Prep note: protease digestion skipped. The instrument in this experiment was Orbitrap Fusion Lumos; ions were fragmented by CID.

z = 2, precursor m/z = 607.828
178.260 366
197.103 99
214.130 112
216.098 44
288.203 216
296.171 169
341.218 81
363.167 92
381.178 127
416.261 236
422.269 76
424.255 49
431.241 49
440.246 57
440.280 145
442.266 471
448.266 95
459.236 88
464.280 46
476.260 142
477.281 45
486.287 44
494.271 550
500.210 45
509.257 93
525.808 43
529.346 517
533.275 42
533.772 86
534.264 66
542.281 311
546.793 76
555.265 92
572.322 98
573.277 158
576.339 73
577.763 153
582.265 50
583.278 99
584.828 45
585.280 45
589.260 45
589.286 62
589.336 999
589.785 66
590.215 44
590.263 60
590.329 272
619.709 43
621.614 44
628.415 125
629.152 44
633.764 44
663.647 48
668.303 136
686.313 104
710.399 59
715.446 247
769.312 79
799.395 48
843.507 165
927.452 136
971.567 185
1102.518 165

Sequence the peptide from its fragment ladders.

Since the precursor at m/z 607.828 has charge 2+, its neutral mass is 1213.641 Da.

For the y series, read from the C-terminus and start from water plus a proton (19.018):
y2 288.203: +269.185 = a gap that may be L/I + R (this step gives no order)
y3 416.261: +128.058 = Q
y4 529.346: +113.085 = L/I
y5 628.415: +99.069 = V
y6 715.446: +87.031 = S
y7 843.507: +128.061 = Q
y8 971.567: +128.060 = Q
Remaining mass between the last y ion and MH+: 243.08 = a gap that may be D + Q, or E + N, or G + W (this step gives no order)

We read the b series from the N-terminus, starting from a proton (1.007):
b ion 500.210: +499.203 = a gap (residues unknown)
b ion 686.313: +186.103 = a gap that may be S + V (this step gives no order)
b ion 799.395: +113.082 = L/I
b ion 927.452: +128.057 = Q
Delta (MH+ - H2O - last b): 269.19 = a gap that may be L/I + R (this step gives no order)

Result: <243.08>QQSVLQ<269.185>, incomplete where a mass is shown. Each L may be isoleucine.

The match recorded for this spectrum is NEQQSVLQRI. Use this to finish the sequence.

243.08 = NE (calculated 243.086)
269.185 = RI (calculated 269.185)
Its calculated mass is 1213.641 Da, and the precursor gives 1213.641.

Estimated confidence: 99%
Ion assignments:
288.203 → y(2)
416.261 → y(3)
529.346 → y(4)
628.415 → y(5)
715.446 → y(6)
843.507 → y(7)
971.567 → y(8)
486.287 → y(8)++
500.210 → b(4)
686.313 → b(6)
799.395 → b(7)
927.452 → b(8)
542.281 → b(9)++
477.281 → y(8)-H2O++
668.303 → b(6)-H2O
533.275 → b(9)-H2O++
533.772 → b(9)-NH3++
216.098 → a(2)
341.218 → int. VLQ